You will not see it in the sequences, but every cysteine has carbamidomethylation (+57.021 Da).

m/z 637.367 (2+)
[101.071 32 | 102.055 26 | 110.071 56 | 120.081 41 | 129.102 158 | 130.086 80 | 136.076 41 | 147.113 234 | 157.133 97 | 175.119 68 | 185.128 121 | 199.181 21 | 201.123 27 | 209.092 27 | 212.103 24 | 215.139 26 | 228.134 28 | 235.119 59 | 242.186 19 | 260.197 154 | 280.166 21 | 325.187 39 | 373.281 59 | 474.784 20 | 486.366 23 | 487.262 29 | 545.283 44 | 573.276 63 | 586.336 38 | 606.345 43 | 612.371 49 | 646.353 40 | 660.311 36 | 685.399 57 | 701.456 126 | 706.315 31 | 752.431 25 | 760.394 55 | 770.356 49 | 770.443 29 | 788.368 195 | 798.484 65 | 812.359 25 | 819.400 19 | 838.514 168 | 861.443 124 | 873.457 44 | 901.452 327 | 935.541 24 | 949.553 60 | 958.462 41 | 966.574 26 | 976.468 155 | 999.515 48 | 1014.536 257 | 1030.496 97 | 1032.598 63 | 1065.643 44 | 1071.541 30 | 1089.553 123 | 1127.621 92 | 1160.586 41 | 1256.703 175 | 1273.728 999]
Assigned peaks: 147.113 y1 | 260.197 y2 | 373.281 y3 | 486.366 y4 | 701.456 y6 | 838.514 y7 | 966.574 y8 | 1065.643 y9 | 209.092 b2 | 573.276 b5 | 660.311 b6 | 788.368 b7 | 901.452 b8 | 1014.536 b9 | 1127.621 b10 | 129.102 y1-H2O | 130.086 y1-NH3 | 242.186 y2-H2O | 949.553 y8-NH3 | 474.784 y8-H2O²⁺ | 770.356 b7-H2O | 280.166 a3 | 545.283 a5 | 873.457 a8 | 1273.728 precursor | 325.187 internal PVQ | 101.071 Imm-Q | 110.071 Imm-H
Candidate: (-17.03)-QPVQHSQILLK
ID confidence: 99%
Theoretical neutral mass: 1272.7190 Da
Explained intensity: 63%
Cleavages seen: 9 of 10
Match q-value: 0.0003
Measured neutral mass: 1272.719 Da
Residues whose order the peaks leave open: Q1-P2

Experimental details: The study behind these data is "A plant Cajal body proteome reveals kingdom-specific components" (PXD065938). The biological source of the sample is Nicotiana benthamiana. Recorded for this sample: material: leaf nuclear fractions and isolated Cajal bodies; extract: fluorescence-activated sorted nuclei and particles, crosslink reversed; method: label-free, Orbitrap Exploris 480, top20 HCD; pooled peak list. Peptides were generated by digestion with trypsin. Fragment m/z values are singly charged equivalents where a charge could be assigned, and as recorded otherwise.